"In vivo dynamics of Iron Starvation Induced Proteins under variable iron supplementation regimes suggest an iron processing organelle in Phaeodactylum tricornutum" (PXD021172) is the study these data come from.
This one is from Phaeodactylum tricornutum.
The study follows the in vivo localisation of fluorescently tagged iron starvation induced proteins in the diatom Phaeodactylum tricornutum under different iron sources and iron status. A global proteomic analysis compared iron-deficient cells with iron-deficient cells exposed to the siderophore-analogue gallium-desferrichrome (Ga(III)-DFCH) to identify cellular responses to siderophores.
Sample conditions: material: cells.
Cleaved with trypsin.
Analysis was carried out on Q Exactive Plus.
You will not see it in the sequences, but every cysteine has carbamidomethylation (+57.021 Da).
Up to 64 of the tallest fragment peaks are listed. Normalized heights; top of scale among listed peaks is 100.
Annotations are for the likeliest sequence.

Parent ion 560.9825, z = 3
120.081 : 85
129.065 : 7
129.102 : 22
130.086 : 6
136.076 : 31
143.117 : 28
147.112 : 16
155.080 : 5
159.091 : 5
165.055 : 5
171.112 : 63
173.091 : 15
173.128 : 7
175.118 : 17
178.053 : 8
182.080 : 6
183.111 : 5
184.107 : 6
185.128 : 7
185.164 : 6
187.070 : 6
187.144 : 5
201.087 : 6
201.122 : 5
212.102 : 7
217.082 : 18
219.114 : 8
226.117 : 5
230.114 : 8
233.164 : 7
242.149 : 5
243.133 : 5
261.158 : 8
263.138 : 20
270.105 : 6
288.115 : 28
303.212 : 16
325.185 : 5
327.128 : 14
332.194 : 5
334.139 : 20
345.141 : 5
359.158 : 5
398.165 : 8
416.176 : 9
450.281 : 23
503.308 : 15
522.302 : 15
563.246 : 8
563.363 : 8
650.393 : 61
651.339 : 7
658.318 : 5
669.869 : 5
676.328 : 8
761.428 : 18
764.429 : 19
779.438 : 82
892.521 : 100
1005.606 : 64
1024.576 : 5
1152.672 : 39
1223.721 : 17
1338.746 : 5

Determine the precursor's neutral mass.
Evaluating 3 × (m/z − 1.00728) gives 1679.926 Da.

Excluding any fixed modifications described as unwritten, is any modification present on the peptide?
Modifications to report: none.

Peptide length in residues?
15 residues long.

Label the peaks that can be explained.
147.11 [y1], 303.21 [y2], 450.28 [y3], 563.36 [y4], 650.39 [y5], 779.44 [y6], 892.52 [y7], 1005.61 [y8], 503.31 [y8++], 1152.67 [y9], 1223.72 [y10], 1338.75 [y11], 669.87 [y11++], 171.11 [b2], 242.15 [b3], 676.33 [b7], 129.10 [y1-H2O], 130.09 [y1-NH3], 761.43 [y6-H2O], 325.19 [b4-H2O], 658.32 [b7-H2O], 143.12 [a2], 129.07 [internal-GA], 155.08 [internal-AT-H2O], 173.09 [internal-AT], 173.13 [internal-SI-CO], 183.11 [internal-SI-H2O], 187.07 [internal-DA], 201.12 [internal-SI], 212.10 [internal-GAT-H2O], 217.08 [internal-TD], 219.11 [internal-AF], 230.11 [internal-GAT], 233.16 [internal-FL-CO], 243.13 [internal-LE], 261.16 [internal-FL], 332.19 [internal-AFL], 334.14 [internal-DAF], 345.14 [internal-GATD], 359.16 [internal-ATDA], 120.08 [immonium F]

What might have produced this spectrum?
{"LGATDAFLLESIFRK": "99%"}

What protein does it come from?
SET domain-containing protein (PTTT1_LOCUS1193, A0A8J9SD01), residues 403 to 417.

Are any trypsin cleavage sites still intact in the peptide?
1, namely after R14.

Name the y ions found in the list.
y1, y2, y3, y4, y5, y6, y7, y8, y9, y10 and y11.

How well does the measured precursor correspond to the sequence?
The calculated m/z equals 560.9822; accordingly, the error equals +0.6 ppm.